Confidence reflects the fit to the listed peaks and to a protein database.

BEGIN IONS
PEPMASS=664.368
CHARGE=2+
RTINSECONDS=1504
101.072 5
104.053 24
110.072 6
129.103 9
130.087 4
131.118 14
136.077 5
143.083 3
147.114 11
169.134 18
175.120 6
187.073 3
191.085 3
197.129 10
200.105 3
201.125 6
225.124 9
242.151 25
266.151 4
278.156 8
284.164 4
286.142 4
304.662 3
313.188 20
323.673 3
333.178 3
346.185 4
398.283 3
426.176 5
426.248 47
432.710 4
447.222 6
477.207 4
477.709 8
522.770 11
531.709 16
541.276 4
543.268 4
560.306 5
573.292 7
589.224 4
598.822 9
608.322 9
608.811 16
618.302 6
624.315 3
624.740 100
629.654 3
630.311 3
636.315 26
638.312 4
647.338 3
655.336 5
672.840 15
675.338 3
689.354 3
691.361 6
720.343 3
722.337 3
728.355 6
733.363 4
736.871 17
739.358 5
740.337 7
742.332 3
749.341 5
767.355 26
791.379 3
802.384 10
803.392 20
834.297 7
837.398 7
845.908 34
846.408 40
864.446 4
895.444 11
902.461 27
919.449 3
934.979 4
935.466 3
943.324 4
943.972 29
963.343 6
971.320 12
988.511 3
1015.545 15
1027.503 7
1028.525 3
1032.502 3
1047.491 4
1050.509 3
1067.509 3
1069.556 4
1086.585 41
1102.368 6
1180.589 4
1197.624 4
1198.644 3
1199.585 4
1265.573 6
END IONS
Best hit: IQAIVNELNGEK
Certainty: 99%
Lower-ranked matches: n/a
Formula: C57H98N16O20
Monoisotopic mass: 1326.7143 Da
Explained intensity: 23%
Order not shown by the fragments: I1-Q2, G10-E11
Fragment annotation: 1086.59 = y10, 902.46 = y8, 242.15 = b2, 313.19 = b3, 803.39 = y7, 1015.55 = y9, 147.11 = y1, 598.82 = y11-H2O(2+), 129.10 = y1-H2O, 225.12 = b2-NH3, 447.22 = y4, 101.07 = Imm-Q, 560.31 = y5, 130.09 = y1-NH3, 1197.62 = y11-NH3, 1069.56 = y10-NH3, 333.18 = y3, 689.35 = y6
Probable co-eluting peptide: GSHSGPLMPVSM(ox)QQATPSRFDGPPR/4 at m/z 664.08, with 175.12 = y1, 426.18 = b5, 426.25 = y4, 541.28 = y5, 636.32 = b7, 767.36 = b8, 1028.53 = y9, 1050.51 = b11

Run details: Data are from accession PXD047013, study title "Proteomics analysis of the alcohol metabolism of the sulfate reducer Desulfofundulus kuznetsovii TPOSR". Sample organism: Desulfofundulus sp. TPOSR. Cell pellets sonicated in Tris-HCl, reduced (DTT), denatured (urea), alkylated (acrylamide), protein aggregation capture on magnetic beads, trypsin digestion, C8 cleanup; nanoLC C18 50 min gradient, Orbitrap Exploris 480 MS/MS, label-free quantification. Sample conditions: strain: TPOSR (DSM 110707); genome: GCF_011393055.1; material: cells; treatment: lactate (20 mM) as electron donor; time: mid-exponential phase. Proteins were digested with trypsin. How were the spectra acquired? On Orbitrap Exploris 480, using HCD.